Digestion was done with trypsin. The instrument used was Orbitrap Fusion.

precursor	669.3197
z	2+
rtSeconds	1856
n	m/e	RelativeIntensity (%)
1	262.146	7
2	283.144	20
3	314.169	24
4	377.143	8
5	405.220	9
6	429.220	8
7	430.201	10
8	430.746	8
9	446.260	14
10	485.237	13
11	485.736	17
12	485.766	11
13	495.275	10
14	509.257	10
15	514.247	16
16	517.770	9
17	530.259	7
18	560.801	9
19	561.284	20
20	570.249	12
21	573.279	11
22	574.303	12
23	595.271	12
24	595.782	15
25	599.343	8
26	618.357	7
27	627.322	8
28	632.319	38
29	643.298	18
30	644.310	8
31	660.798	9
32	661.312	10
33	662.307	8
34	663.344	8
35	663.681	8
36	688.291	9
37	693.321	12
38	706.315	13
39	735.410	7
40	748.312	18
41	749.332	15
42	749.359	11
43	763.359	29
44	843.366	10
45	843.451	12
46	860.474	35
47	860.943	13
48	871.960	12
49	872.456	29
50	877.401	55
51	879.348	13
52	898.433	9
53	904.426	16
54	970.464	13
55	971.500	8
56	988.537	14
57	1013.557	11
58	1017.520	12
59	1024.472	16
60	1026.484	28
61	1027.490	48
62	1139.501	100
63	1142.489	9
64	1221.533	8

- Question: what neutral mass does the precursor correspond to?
  The neutral mass is 1336.625 Da, from (m/z − 1.00728) × 2.

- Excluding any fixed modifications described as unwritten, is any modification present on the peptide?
  None.

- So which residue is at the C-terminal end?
  It is lysine (K).

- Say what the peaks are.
  446.26  y4
561.28  y5 +D
632.32  y6 +A
763.36  y7 +M
877.40  y8 +N
1024.47  y9 +F
1139.50  y10 +D
570.25  y10^2
314.17  b3 +VVD
706.32  b6 +FNM
430.20  y8-H2O^2
1221.53  y11-NH3
660.80  parent-NH3^2
377.14  int DFN

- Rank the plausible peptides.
  VVDFNMADAEVK
Estimated probability: 0.99